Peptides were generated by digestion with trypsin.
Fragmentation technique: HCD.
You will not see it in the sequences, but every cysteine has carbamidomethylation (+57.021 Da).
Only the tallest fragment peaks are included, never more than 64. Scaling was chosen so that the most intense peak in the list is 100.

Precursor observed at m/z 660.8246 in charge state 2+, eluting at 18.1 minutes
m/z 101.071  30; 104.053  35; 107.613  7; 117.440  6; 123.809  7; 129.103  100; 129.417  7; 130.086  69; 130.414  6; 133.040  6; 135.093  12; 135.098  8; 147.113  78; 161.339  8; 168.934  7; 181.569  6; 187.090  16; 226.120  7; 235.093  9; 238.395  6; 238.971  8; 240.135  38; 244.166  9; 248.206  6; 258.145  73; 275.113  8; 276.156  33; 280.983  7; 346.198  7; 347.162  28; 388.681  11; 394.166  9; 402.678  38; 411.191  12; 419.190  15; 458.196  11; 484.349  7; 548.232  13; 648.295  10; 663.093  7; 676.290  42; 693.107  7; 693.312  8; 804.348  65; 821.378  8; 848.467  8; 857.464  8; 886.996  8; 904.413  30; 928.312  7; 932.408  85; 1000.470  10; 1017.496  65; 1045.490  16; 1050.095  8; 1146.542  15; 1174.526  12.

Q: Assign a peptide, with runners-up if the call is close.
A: MMREQQQIEK
P(correct): 99%

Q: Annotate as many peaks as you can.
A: 101.071 is immonium Q | 104.053 is immonium M | 129.103 is y1-H2O | 130.086 is y1-NH3 | 147.113 is y1 | 235.093 is a2 | 258.145 is y2-H2O | 276.156 is y2 | 394.166 is b6-NH3²⁺ | 402.678 is b6²⁺ | 419.190 is b3 | 458.196 is b7-NH3²⁺ | 548.232 is b4 | 648.295 is a5 | 676.290 is b5 | 804.348 is b6 | 904.413 is a7 | 932.408 is b7 | 1017.496 is a8 | 1045.490 is b8 | 1146.542 is a9 | 1174.526 is b9

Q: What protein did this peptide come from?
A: Structural maintenance of chromosomes protein 1A (Smc1a, Q9CU62), residues 273 to 282.